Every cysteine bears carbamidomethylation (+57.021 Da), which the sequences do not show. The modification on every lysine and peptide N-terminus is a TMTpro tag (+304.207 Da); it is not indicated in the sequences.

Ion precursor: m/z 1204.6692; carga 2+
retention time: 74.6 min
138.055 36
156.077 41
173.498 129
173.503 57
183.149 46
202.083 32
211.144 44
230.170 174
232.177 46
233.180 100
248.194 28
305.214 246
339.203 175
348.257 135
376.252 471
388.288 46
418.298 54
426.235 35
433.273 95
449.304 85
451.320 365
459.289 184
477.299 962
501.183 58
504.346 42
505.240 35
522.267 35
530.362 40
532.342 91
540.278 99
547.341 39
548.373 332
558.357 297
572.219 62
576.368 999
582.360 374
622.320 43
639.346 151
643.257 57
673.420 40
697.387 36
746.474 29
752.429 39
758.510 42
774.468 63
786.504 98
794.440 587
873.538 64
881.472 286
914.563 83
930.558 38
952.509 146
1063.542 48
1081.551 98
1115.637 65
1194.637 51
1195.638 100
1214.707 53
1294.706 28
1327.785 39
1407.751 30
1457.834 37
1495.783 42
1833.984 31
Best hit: ATVPLQSNVIEASPDMK
P(correct): 0.99
Modifications: only the fixed ones
Formula: C93[13C]14H180N22[15N]4O33S
Error: -1.6 ppm
Matched intensity: 79%
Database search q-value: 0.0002
Protein match: DnaJ heat shock protein family (Hsp40) member C13 (Dnajc13, A0A8I6AFJ7)
Measured neutral mass: 2407.324 Da
Order taken from the database: none
Matched peaks:
138.055 36 [?]
156.077 41 [?]
173.498 129 [?]
173.503 57 [?]
183.149 46 [PL-CO internal]
202.083 32 [SN internal]
211.144 44 [PL internal]
230.170 174 [?]
232.177 46 [?]
233.180 100 [?]
248.194 28 [?]
305.214 246 [whole tag]
339.203 175 [PLQ internal]
348.257 135 [a1]
376.252 471 [b1]
388.288 46 [?]
418.298 54 [?]
426.235 35 [PLQS internal]
433.273 95 [?]
449.304 85 [a2]
451.320 365 [y1]
459.289 184 [b2-H2O]
477.299 962 [b2]
501.183 58 [?]
504.346 42 [?]
505.240 35 [?]
522.267 35 [?]
530.362 40 [?]
532.342 91 [?]
540.278 99 [PLQSN internal]
547.341 39 [?]
548.373 332 [a3]
558.357 297 [b3-H2O]
572.219 62 [?]
576.368 999 [b3]
582.360 374 [y2]
622.320 43 [?]
639.346 151 [PLQSNV internal]
643.257 57 [?]
673.420 40 [b4]
697.387 36 [y3]
746.474 29 [?]
752.429 39 [?]
758.510 42 [a5]
774.468 63 [?]
786.504 98 [b5]
794.440 587 [y4]
873.538 64 [?]
881.472 286 [y5]
914.563 83 [b6]
930.558 38 [?]
952.509 146 [y6]
1063.542 48 [y7-H2O]
1081.551 98 [y7]
1115.637 65 [b8]
1194.637 51 [y8]
1195.638 100 [?]
1214.707 53 [b9]
1294.706 28 [?]
1327.785 39 [b10]
1407.751 30 [y10]
1457.834 37 [?]
1495.783 42 [?]
1833.984 31 [?]

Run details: The sample comes from Rattus norvegicus. Conditions of this sample: material: whole brain. Digested with trypsin. Fragmentation: HCD; instrument: Orbitrap Fusion.